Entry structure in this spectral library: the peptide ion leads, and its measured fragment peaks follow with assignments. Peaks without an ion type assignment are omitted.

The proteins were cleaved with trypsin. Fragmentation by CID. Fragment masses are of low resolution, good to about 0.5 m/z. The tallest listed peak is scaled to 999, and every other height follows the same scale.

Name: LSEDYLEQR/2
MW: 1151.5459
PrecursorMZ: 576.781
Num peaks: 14
201.15 51 b2
303.09 179 y2
354.83 114 y5++
432.12 228 y3
433.21 43 y3 13C
445.03 67 b4
476.73 80 y7++
527.23 43 y4-H2O
545.21 174 y4
567.59 999 prec-H2O++
708.14 109 y5
709.12 61 y5 13C
823.22 185 y6
824.18 122 y6 13C
Estimated confidence: confident

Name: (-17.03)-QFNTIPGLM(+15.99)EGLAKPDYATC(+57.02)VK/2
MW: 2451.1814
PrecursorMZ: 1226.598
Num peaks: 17
456.01 296 b4-H2O
457.04 115 b4-H2O 13C
473.97 145 b4
569.09 99 b5-H2O
741.07 252 b7 or y6
933.41 999 y17++
953.17 386 y8
954.17 248 y8 13C
989.93 62 y18++
1081.20 176 y9
1082.22 97 y9 13C
1134.43 50 y10-H2O
1152.31 82 y10
1153.31 120 b21++
1170.81 93 y21++
1322.35 104 y12
1323.24 84 y12 13C
Estimated confidence: confident

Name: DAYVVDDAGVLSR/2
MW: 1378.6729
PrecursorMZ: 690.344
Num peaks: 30
262.05 230 y2
349.98 311 b3
350.86 79 b3 13C
375.09 602 y3
376.04 120 y3 13C
421.06 98 a4
448.99 585 b4
450.11 187 b4 13C
474.14 191 y4
475.05 80 y4 13C
531.18 490 y5
532.12 73 y5 13C
548.04 337 b5
597.31 655 y11++
602.11 84 y6
623.82 76 y12-H2O++
632.83 79 y12++
645.08 107 b6-H2O
663.23 237 b6
680.88 572 prec-H2O++
717.19 204 y7
778.24 85 b7
832.17 727 y8
833.16 311 y8 13C
849.11 166 b8
906.10 124 b9
931.20 999 y9
932.21 636 y9 13C
1005.12 352 b10
1030.22 277 y10
Estimated confidence: confident

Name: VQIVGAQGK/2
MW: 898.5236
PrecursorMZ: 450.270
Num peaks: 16
203.94 27 y2
211.03 168 b2-NH3
228.08 694 b2
332.02 31 y3
341.07 254 b3
440.09 174 b4
441.43 477 prec-H2O++
460.12 270 y5
461.16 87 y5 13C
497.07 29 b5
559.11 489 y6
560.03 173 y6 13C
568.12 60 b6
672.13 999 y7
673.14 435 y7 13C
696.25 17 b7
Estimated confidence: confident

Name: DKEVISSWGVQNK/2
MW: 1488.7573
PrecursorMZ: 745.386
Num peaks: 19
373.00 310 b3
472.07 299 b4
487.96 219 y4
545.10 365 y5
566.97 214 b5-H2O
568.23 193 b5-NH3
585.16 551 b5
623.75 238 y11++
731.23 392 y6
735.93 999 prec-H2O++
818.25 364 y7
905.11 977 y8
906.16 588 y8 13C
945.36 195 b8
1018.12 796 y9
1019.21 506 y9 13C
1101.24 192 b10
1246.31 384 y11
1247.25 221 y11 13C
Estimated confidence: confident

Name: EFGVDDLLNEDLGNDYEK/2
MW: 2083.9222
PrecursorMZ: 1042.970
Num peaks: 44
415.06 122 b4-H2O
439.00 111 y3
530.04 84 b5-H2O
547.99 46 b5
554.04 132 y4
555.04 57 y4 13C
644.98 544 b6-H2O
646.00 241 b6-H2O 13C
668.02 180 y5
668.99 75 y5 13C
725.07 873 y6
726.07 392 y6 13C
758.08 454 b7-H2O
759.04 202 b7-H2O 13C
776.12 130 b7
777.00 46 b7 13C
838.16 414 y7
871.19 312 b8-H2O
872.15 143 b8-H2O 13C
876.35 44 y15++
889.11 303 b8
890.20 126 b8 13C
904.92 266 y16++
936.16 61 y8-NH3
953.12 615 y8
954.08 273 y8 13C
985.12 93 b9-H2O
1003.06 118 b9
1004.22 96 b9 13C
1064.08 59 y9-H2O
1065.15 81 y9-NH3
1114.16 280 b10-H2O
1115.11 226 b10-H2O 13C
1132.19 97 b10
1133.31 56 b10 13C
1196.12 999 y10
1197.14 827 y10 13C
1247.21 121 b11
1248.24 83 b11 13C
1292.20 54 y11-NH3
1309.23 422 y11
1342.23 60 b12-H2O
1422.29 179 y12
1423.28 148 y12 13C
Estimated confidence: confident